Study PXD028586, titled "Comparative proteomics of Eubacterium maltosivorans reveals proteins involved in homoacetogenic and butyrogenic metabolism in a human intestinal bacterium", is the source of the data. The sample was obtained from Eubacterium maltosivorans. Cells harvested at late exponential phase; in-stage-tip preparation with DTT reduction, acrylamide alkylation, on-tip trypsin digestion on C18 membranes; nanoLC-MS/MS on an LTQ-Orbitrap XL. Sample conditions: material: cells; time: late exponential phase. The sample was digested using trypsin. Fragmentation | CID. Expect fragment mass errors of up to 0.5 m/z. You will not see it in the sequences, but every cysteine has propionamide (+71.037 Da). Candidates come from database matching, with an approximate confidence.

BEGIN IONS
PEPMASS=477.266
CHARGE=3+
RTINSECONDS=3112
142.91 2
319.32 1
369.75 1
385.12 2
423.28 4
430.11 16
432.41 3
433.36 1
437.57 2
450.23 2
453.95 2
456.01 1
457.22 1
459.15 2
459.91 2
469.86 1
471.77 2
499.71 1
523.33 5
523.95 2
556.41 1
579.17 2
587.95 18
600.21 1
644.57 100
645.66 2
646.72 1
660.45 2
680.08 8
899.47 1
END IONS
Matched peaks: 432.41 -> y4+; 660.45 -> y6+; 423.28 -> y8++; 523.33 -> y10++; 587.95 -> y11++; 644.57 -> y12++; 430.11 -> y12+++; 680.08 -> y13++; 899.47 -> b9+; 450.23 -> b9++
Top candidate: AALEAEGKEVLATK
Certainty: 0.99
Close rivals: none
Modified residues: none | Elemental formula: C62H108N16O22 | Share of listed intensity explained: 83% | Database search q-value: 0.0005 | Protein match: 5,10-methylenetetrahydrofolate reductase (CPZ25_011930, A0A4P9C970) | Location: 47-60 | Protein's organism: Eubacterium maltosivorans